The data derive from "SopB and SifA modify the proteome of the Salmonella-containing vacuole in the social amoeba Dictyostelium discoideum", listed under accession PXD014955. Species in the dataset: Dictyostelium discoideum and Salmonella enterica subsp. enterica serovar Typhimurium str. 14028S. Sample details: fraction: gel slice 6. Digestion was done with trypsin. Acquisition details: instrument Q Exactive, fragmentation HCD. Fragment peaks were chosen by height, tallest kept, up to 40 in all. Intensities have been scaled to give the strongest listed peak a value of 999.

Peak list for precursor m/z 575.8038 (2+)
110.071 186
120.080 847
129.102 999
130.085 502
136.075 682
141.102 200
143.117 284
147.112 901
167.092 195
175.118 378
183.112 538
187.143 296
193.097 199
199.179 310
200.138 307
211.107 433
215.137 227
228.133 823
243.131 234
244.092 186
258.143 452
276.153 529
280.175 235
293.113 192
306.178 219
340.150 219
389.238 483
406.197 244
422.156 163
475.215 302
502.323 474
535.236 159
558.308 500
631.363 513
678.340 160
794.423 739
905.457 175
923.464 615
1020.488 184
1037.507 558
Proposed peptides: {"LNEYELLEK": "high, 99%"}
Modified residues: none | Calculated mass: 1149.5918 Da | Precursor mass error: +1.1 ppm | Explained intensity: 69% | Cleavages seen: 8 of 8 | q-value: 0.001 | Order taken from the database: none
Identified fragments: 129.102 y1-18; 130.085 y1-17; 136.075 immonium Y; 147.112 y1; 200.138 a2; 211.107 b2-17; 215.137 internal-EL-28; 228.133 b2; 243.131 internal-EL; 244.092 internal-NE; 258.143 y2-18; 276.153 y2; 293.113 internal-EY; 340.150 b3-17; 389.238 y3; 406.197 internal-YEL; 422.156 internal-EYE; 502.323 y4; 535.236 internal-EYEL; 631.363 y5; 794.423 y6; 905.457 y7-18; 923.464 y7; 1020.488 y8-17; 1037.507 y8